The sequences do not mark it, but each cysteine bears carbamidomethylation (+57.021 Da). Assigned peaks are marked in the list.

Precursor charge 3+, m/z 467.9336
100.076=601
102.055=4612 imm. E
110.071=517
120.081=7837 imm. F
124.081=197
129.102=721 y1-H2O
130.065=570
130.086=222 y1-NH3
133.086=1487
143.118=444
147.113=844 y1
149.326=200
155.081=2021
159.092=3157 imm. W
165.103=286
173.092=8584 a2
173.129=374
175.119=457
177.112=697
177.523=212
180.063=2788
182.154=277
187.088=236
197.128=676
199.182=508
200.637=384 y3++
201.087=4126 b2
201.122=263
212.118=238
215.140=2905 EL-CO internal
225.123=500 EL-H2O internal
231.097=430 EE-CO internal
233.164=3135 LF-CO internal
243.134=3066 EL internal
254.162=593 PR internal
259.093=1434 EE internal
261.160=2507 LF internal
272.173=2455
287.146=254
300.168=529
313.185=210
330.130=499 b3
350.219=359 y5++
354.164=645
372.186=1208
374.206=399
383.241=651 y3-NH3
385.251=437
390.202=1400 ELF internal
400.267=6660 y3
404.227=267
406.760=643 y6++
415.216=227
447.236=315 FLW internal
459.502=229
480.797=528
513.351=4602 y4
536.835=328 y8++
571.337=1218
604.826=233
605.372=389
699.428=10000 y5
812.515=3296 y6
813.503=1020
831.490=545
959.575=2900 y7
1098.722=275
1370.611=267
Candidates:
  AEELFLWIPRK, probability 99%
Elemental formula: C68H104N16O16
Mass error: -1.9 ppm
Cleavages seen: 8 of 10
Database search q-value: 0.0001
From protein: Actin-histidine N-methyltransferase (setd3, Q7SXS7)
Location: 116-126
Measured neutral mass: 1400.779 Da
Order taken from the database: A1-E2, P9-R10

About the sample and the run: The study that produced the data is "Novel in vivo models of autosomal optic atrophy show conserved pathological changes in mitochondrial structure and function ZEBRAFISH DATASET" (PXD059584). This one is from Danio rerio. Sample details: material: larval heads. Proteins were digested with trypsin. Tandem mass spectra were obtained on Q Exactive. Note that fragments of known charge are reported as if singly charged.